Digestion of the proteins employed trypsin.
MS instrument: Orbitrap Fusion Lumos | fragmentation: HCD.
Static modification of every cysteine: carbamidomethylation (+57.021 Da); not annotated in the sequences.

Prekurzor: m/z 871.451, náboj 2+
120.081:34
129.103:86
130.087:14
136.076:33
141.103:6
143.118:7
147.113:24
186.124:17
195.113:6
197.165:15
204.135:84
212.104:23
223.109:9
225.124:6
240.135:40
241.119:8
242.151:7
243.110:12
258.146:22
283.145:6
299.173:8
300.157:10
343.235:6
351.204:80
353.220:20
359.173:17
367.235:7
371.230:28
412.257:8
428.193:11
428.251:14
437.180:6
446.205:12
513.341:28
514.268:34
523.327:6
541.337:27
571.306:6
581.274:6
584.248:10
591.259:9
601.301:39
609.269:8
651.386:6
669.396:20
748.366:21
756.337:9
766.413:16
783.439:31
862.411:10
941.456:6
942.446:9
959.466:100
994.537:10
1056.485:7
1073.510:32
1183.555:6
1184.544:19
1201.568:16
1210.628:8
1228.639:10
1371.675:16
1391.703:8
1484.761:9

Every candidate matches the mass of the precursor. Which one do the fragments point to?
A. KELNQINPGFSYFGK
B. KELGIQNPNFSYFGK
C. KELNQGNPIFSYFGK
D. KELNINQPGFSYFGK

Best fit: B
Matches (b and y ions) = 14 for A, 22 for B, 14 for C and 14 for D.

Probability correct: 99%
Peak identities:
ion	m/z
y8	959.466
y1-H2O	129.103
y2	204.135
y3	351.204
b2-H2O	240.135
y5	601.301
immonium F	120.081
y4	514.268
immonium Y	136.076
y9	1073.510
b7	783.439
b3	371.230
a5	513.341
b5	541.337
y1	147.113
internal NP	212.104
b2	258.146
y6	748.366
b6	669.396
b3-H2O	353.220
y10-NH3	1184.544
y2-H2O	186.124
internal PNF	359.173
y10	1201.568
b7-NH3	766.413
y12	1371.675
y1-NH3	130.087
b4	428.251
internal QN	243.110
internal PNFS	446.205
y7	862.411
internal ELG	300.157
b9	994.537
b11	1228.639
y13	1484.761
y8-NH3	942.446
internal PNFSYF	756.337
internal PNFSY	609.269
b2-NH3	241.119
internal LGIQ	412.257
internal GIQ	299.173
b11-H2O	1210.628
b12	1391.703
y9-NH3	1056.485
internal IQ	242.151
y8-H2O	941.456
b6-H2O	651.386
b10^2	571.306
a3	343.235
b5-H2O	523.327
y10-H2O	1183.555